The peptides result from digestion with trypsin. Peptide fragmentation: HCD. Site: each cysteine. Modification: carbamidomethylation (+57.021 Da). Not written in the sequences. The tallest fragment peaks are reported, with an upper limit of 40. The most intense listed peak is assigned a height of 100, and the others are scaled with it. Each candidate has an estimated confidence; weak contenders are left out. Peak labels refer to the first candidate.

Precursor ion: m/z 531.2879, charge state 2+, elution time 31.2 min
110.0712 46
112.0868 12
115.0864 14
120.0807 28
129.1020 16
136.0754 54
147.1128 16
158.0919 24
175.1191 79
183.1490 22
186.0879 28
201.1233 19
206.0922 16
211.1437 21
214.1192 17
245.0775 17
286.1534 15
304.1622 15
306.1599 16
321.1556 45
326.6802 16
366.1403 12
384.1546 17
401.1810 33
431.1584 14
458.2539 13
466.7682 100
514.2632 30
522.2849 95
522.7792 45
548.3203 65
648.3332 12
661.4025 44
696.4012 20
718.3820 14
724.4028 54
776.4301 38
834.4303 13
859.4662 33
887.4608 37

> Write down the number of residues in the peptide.
8 amino acid residues.

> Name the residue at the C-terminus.
Arginine, R.

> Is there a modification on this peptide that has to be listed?
No reportable modification.

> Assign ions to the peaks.
175.1191 = y1, 548.3203 = y4, 661.4025 = y5, 776.4301 = y6, 466.7682 = y7(2+), 286.1534 = b2, 401.1810 = b3, 514.2632 = b4, 306.1599 = b5(2+), 724.4028 = b6, 887.4608 = b7, 158.0919 = y1-17, 321.1556 = y2-17, 458.2539 = y7-17(2+), 384.1546 = b3-17, 696.4012 = a6, 859.4662 = a7, 522.2849 = precursor-18(2+), 522.7792 = precursor-17(2+), 183.1490 = int(LP-28), 211.1437 = int(LP), 112.0868 = immonium R-17, 136.0754 = immonium Y

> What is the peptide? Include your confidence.
ERDLPLYR - 99%

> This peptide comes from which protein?
Gamma-enolase (Eno2, P17183, Mus musculus), residues 125 to 132.

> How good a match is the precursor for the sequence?
The m/z should be 531.2905 in theory, so the error is -5.0 ppm.